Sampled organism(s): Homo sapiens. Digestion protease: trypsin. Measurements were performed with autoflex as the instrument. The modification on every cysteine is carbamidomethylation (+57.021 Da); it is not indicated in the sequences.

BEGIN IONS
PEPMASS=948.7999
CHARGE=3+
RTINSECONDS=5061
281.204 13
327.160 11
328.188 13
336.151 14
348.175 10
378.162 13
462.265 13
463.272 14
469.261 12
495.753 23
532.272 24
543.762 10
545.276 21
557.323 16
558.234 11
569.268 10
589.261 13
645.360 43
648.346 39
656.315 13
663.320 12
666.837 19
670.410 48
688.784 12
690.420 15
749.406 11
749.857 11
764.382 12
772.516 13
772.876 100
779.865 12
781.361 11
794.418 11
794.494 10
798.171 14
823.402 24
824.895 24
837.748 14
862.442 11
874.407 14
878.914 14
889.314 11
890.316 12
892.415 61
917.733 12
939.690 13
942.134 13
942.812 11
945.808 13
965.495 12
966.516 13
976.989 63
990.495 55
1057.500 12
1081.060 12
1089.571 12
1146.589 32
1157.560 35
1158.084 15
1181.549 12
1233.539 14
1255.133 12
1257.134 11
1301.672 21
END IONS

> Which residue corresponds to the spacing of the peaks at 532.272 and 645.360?
Difference 113.088, in line with leucine or isoleucine (L/I) (residue mass 113.084).

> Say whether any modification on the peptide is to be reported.
None.

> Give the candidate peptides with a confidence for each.
TAYPVISCPPLTPDWGVQDVWSSLR
Reliability: confident, 99%
Competing matches: none in contention

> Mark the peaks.
772.88 [y13++]; 976.99 [y17++]; 892.42 [b8]; 990.50 [y8]; 645.36 [b6]; 648.35 [y5]; 1146.59 [y10]; 532.27 [b5]; 823.40 [y14++]; 495.75 [y8++]; 666.84 [y11++]; 874.41 [b8-H2O]; 336.15 [b3]; 462.27 [y4]; 1255.13 [y22++]; 1089.57 [y9]; 862.44 [y7]; 942.81 [p-H2O+++]

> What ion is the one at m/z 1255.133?
m/z 1255.133 corresponds to y22++, i.e. the last 22 residues (PVISCPPLTPDWGVQDVWSSLR), charge 2+.

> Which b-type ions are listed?
b3, b5, b6 and b8.

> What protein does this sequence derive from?
Bifunctional phosphoribosylaminoimidazole carboxylase/phosphoribosylaminoimidazole succinocarboxamide synthetase (PAICS, P22234), residues 343 to 367.